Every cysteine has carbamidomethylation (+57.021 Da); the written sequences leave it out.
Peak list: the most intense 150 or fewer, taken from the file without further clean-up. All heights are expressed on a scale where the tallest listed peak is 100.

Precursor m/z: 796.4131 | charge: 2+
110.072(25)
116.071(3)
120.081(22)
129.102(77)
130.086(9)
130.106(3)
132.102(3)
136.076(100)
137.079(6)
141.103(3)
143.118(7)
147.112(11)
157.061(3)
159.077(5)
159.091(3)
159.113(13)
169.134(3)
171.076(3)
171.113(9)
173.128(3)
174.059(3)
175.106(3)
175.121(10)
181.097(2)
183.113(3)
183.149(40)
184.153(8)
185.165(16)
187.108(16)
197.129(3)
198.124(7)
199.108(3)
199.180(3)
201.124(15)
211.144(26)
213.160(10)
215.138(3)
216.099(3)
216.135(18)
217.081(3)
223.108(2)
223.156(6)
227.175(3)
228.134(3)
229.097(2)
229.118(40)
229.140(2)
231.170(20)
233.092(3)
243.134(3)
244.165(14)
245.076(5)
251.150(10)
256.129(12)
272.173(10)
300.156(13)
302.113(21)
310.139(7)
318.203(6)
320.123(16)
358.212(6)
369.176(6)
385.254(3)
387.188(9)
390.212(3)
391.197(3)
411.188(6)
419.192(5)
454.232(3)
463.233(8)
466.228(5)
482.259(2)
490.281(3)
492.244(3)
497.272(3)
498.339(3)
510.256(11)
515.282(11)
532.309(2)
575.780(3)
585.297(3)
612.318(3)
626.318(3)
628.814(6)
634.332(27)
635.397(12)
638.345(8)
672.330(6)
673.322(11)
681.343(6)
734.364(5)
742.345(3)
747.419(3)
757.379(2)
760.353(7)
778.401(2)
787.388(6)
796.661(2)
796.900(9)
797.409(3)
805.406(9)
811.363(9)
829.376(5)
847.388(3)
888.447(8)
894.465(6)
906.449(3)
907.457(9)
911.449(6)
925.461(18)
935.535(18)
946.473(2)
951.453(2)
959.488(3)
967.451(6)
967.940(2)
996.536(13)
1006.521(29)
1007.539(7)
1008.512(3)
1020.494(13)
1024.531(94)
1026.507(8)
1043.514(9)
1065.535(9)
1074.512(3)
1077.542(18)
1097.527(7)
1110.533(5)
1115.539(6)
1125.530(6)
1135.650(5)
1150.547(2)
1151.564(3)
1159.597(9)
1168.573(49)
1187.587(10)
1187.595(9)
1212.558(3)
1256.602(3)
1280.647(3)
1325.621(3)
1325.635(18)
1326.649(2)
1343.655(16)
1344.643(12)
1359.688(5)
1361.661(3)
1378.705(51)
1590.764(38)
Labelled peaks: 132.102 y1 | 231.170 y2 | 318.203 y3 | 1077.542 y10 | 229.118 b2 | 300.156 b3 | 387.188 b4 | 515.282 b5 | 925.461 b9 | 463.233 b9++ | 1024.531 b10 | 1187.595 b11 | 1361.661 b13 | 213.160 y2-H2O | 369.176 b4-H2O | 497.272 b5-H2O | 907.457 b9-H2O | 454.232 b9-H2O++ | 1006.521 b10-H2O | 585.297 b11-H2O++ | 628.814 b12-H2O++ | 1343.655 b13-H2O | 672.330 b13-H2O++ | 201.124 a2 | 996.536 a10 | 1159.597 a11 | 310.139 int. PPD | 411.188 int. PPDT | 510.256 int. PPDTV | 673.322 int. PPDTVY | 136.076 immonium Y | 137.079 immonium Y 13C
Suggested sequence: IDASKPPDTVYSSVL
Probability correct: 99%
Precursor error: -1.5 ppm; Cleavages seen: 10 of 14; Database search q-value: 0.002; Taxon: Nematostella vectensis; Peptide ends: one end was not made by the enzyme; Residues the ladder does not order: I1-D2, P6-T9

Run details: The sample under study is from Nematostella vectensis. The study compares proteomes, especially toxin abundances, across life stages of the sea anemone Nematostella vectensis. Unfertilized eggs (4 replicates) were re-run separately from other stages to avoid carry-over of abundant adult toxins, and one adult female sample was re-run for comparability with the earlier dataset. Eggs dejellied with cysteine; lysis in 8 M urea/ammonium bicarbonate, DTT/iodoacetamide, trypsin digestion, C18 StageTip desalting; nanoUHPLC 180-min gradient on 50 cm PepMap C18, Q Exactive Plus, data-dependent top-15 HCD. Digestion of the proteins employed trypsin. The peak lists were processed by MaxQuant, which moves fragments of known charge to their 1+ m/z.